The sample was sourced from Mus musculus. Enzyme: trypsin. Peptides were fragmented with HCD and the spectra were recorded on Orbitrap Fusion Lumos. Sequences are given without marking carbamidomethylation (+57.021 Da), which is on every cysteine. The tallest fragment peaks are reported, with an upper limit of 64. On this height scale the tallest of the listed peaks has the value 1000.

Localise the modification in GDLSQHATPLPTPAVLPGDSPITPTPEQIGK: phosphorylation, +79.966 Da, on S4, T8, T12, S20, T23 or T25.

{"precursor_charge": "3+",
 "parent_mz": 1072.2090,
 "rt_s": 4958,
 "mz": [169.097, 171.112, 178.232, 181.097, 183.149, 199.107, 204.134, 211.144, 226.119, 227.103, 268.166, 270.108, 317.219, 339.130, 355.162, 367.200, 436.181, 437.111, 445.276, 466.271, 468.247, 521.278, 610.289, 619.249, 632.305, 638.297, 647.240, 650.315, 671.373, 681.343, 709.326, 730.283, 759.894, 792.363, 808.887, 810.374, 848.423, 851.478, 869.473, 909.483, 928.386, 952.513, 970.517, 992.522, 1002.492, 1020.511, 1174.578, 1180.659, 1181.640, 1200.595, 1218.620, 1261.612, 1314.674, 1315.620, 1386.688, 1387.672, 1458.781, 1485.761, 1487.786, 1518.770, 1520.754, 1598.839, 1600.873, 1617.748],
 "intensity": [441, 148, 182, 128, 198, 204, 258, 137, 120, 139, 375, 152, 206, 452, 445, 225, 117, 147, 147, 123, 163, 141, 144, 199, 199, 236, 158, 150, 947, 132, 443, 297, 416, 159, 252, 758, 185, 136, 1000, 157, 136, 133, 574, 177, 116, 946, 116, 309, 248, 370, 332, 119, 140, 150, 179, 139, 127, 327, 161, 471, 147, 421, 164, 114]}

Modification site S20, peptide GDLSQHATPLPTPAVLPGDS[Phospho]PITPTPEQIGK. It is S20, and not T23, that fits y9 at 970.517 and y11 at 1180.659. The modification must be on S20, not on T25, to fit y8 at 869.473, y9 at 970.517 and y11 at 1180.659. y15++ at 808.887, b12 at 1218.620 and b16 at 1598.839: consistent with S20, not with T12.

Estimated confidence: 0.98
Labelled peaks: y2 +GK 204.134 | y3 +I 317.219 | y4 +Q 445.276 | y6 +PE 671.373 | y8 +PT 869.473 | y9 +T 970.517 | y11 +PI 1180.659 | y15++ 808.887 | b6 638.297 | b7 +A 709.326 | b7++ 355.162 | b8 +T 810.374 | b10 +PL 1020.511 | b12 +PT 1218.620 | b14 +PA 1386.688 | b15 +V 1485.761 | b16 +L 1598.839 | y9-H2O 952.513 | y15-H3PO4 1518.770 | y15-H3PO4++ 759.894 | b8-H2O 792.363 | b10-H2O 1002.492 | b12-H2O 1200.595 | a10 992.522 | int(PA) 169.097 | int(AV) 171.112 | int(TP-H2O) 181.097 | int(PL-CO) 183.149 | int(TP) 199.107 | int(PL) 211.144 | int(PE) 227.103 | int(PAV) 268.166 | int(PGD) 270.108 | int(PTPA) 367.200 | int(PEQI) 468.247 | int(PGDS[Phospho]PI) 647.240